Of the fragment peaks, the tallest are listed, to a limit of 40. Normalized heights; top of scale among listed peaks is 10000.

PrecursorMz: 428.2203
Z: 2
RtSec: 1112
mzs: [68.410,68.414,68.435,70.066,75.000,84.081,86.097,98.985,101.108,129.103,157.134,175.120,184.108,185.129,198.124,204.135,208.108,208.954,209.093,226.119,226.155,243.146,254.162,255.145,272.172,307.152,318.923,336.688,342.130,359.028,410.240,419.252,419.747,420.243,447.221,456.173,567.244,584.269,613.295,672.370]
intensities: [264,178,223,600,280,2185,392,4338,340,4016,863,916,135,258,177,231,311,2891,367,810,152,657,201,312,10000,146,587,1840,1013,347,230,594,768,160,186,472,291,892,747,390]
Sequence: KNPEDPR (confidence 95%)
PTMs: none
Formula: C35H58N12O13
Monoisotopic mass: 854.4246 Da
Mass error: +1.7 ppm
Bond coverage: 3 of 6
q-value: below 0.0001
Neutral mass: 854.426 Da
Residues the ladder does not order: K1-N2, P3-D5
Ions assigned: y2 at 272.17, Imm-K-NH3 at 84.08, internal-PED at 342.13, y1 at 175.12, b5 at 584.27, b2-NH3 at 226.12, y5 at 613.30, b2 at 243.15, Imm-P at 70.07, internal-NPED at 456.17, a1 at 101.11, y2-NH3 at 255.15, b5-NH3 at 567.24, y2-H2O at 254.16, y5++ at 307.15

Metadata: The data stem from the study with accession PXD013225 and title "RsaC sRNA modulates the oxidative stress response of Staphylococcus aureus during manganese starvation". This sample is of Staphylococcus aureus origin. Sample conditions: material: cytoplasmic proteins; method: label-free nanoLC-MS/MS. Proteolytic enzyme: trypsin.